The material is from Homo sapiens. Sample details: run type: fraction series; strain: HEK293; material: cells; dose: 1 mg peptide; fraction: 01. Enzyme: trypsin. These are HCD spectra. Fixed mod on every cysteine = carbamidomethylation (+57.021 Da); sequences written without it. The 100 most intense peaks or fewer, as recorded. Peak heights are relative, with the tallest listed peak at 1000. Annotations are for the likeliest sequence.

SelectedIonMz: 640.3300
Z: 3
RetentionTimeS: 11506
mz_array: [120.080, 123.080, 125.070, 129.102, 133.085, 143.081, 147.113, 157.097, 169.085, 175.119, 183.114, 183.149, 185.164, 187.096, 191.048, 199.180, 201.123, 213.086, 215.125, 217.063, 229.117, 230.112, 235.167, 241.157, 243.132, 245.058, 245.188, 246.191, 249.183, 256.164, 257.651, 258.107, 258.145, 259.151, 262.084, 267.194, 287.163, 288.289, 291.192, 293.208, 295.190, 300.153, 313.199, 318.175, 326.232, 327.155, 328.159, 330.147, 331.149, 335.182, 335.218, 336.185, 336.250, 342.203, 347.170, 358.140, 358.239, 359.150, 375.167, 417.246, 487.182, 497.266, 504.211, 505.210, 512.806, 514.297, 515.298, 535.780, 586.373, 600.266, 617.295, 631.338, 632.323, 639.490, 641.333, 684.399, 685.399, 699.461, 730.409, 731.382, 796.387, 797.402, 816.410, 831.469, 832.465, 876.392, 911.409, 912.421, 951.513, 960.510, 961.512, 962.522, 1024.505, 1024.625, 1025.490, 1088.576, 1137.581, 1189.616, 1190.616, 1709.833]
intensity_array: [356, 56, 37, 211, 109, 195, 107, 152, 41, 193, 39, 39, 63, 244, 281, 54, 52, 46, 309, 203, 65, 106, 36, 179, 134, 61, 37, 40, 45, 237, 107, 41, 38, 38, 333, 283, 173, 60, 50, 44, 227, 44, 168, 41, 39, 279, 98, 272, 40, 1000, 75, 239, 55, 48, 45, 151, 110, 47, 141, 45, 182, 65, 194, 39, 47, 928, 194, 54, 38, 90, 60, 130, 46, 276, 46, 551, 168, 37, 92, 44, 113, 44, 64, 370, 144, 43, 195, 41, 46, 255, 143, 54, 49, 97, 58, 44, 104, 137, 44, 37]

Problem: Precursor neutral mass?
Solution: It is 1917.968 Da, since (m/z − 1.00728) × 3 gives that value.

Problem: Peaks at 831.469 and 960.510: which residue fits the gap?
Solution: The spacing of 129.041 matches glutamate (E), whose residue mass is 129.043.

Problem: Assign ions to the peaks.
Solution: 175.119 y1 +R, 417.246 y3 +IE, 514.297 y4 +P, 257.651 y4²⁺, 684.399 y6 +GI, 831.469 y7 +F, 960.510 y8 +E, 1088.576 y9 +Q, 1189.616 y10 +T, 191.048 b1 +[Carbamyl]-M[Oxidation], 262.084 b2 +A, 375.167 b3 +L, 504.211 b4 +E, 617.295 b5 +L, 497.266 y4-NH3, 535.780 y9-H2O²⁺, 347.170 a3, 120.080 immonium F, 505.210 b4 13C, 515.298 y4 13C, 685.399 y6 13C, 832.465 y7 13C, 961.512 y8 13C, 962.522 y8 13C2, 1190.616 y10 13C

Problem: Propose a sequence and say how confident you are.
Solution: [Carbamyl]-M[Oxidation]ALELLTQEFGIPIER, highly likely

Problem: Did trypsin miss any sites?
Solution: No missed cleavages.

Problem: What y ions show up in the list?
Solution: y1, y3, y4, y6, y7, y8, y9 and y10.

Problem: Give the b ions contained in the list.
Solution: b1, b2, b3, b4 and b5.